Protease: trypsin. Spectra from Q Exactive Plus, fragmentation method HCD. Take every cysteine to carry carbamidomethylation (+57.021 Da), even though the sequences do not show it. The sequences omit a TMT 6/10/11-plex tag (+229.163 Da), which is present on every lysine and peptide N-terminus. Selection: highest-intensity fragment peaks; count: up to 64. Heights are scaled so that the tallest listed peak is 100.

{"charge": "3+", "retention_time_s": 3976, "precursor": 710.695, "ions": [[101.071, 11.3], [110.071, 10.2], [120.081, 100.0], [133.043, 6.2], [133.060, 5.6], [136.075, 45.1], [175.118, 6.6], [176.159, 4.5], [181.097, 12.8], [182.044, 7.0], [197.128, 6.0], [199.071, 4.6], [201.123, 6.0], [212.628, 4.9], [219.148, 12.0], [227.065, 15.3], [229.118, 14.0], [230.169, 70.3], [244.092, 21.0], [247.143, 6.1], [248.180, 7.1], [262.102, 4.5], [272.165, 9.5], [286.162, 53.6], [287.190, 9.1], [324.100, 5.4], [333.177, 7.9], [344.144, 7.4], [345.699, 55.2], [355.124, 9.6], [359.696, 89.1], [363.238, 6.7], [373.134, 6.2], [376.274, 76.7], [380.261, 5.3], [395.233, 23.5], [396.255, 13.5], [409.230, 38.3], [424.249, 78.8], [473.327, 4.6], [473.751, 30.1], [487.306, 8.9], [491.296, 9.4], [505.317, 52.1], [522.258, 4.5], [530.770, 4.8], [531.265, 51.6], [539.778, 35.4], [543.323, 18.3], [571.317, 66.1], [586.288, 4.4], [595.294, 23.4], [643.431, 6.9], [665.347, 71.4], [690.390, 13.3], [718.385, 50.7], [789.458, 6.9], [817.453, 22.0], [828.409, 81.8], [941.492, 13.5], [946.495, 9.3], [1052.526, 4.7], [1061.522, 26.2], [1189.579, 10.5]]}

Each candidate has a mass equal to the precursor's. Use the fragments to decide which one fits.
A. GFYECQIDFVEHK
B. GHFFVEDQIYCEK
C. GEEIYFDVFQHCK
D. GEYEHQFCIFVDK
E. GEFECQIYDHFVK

Option: B; peptide: GHFFVEDQIYCEK.

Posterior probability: 99%
Ion assignments: 376.274 -> y_1, 505.317 -> y_2, 665.347 -> y_3, 333.177 -> y_3²⁺, 828.409 -> y_4, 941.492 -> y_5, 287.190 -> b_1, 424.249 -> b_2, 212.628 -> b_2²⁺, 571.317 -> b_3, 286.162 -> b_3²⁺, 718.385 -> b_4, 359.696 -> b_4²⁺, 817.453 -> b_5, 409.230 -> b_5²⁺, 946.495 -> b_6, 473.751 -> b_6²⁺, 1061.522 -> b_7, 531.265 -> b_7²⁺, 1189.579 -> b_8, 595.294 -> b_8²⁺, 487.306 -> y_2-H2O, 1052.526 -> y_6-NH3, 522.258 -> b_7-H2O²⁺, 586.288 -> b_8-H2O²⁺, 396.255 -> a_2, 543.323 -> a_3, 690.390 -> a_4, 789.458 -> a_5, 201.123 -> VE-CO internal, 219.148 -> FV-CO internal, 229.118 -> VE internal, 244.092 -> DQ internal, 247.143 -> FV internal, 324.100 -> YC internal, 344.144 -> VED internal, 355.124 -> EDQ-H2O internal, 373.134 -> EDQ internal, 101.071 -> immonium Q, 110.071 -> immonium H, 120.081 -> immonium F, 133.043 -> immonium C(cam), 136.075 -> immonium Y, 230.169 -> whole tag